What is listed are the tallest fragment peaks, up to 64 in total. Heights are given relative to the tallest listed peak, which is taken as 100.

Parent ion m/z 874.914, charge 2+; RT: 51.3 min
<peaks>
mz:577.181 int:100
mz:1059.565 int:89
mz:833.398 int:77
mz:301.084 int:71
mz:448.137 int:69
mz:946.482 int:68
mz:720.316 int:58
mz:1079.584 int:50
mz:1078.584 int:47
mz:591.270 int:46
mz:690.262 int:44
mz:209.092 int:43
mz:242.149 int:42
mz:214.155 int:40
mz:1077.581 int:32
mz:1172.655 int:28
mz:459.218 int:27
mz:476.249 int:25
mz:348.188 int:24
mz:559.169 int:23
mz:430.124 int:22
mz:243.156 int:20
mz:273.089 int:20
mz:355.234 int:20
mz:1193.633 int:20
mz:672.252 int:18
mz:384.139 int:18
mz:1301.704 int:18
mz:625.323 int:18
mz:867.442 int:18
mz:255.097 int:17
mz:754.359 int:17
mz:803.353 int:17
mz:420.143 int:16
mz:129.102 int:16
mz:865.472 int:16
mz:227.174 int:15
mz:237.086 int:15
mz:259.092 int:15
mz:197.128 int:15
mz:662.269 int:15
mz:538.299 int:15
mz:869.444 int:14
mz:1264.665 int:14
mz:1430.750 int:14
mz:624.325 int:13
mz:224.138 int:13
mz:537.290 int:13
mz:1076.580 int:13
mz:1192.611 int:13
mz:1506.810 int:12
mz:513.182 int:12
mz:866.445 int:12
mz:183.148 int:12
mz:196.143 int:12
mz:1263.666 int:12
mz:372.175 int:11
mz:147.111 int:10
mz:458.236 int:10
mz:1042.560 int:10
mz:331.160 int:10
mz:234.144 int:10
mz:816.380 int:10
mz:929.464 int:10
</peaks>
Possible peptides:
  (ac)-M(ox)EEEILLLEDQNSK (about even, 45%)
Neutral mass: 1747.813 Da
Peaks accounted for: y1-H2O 129.102, y1 147.111, int. IL 227.174, y2 234.144, b2-CH4SO 255.097, int. EE 259.092, b2-H2O 301.084, y3-NH3 331.160, y3 348.188, int. EEI 372.175, b3-CH4SO 384.139, a3 420.143, b3-H2O 430.124, b3 448.137, y4-H2O 458.236, y4-NH3 459.218, y4 476.249, b4-CH4SO 513.182, b4-H2O 559.169, b4 577.181, y5 591.270, a5 662.269, b5-H2O 672.252, b5 690.262, y6 720.316, b6 803.353, y7-NH3 816.380, y7 833.398, y8-NH3 929.464, y8 946.482, y9-NH3 1042.560, y9 1059.565, y10 1172.655, y11 1301.704, y12 1430.750

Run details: enzyme=trypsin. Fragmentation: HCD; instrument: Orbitrap Fusion Lumos.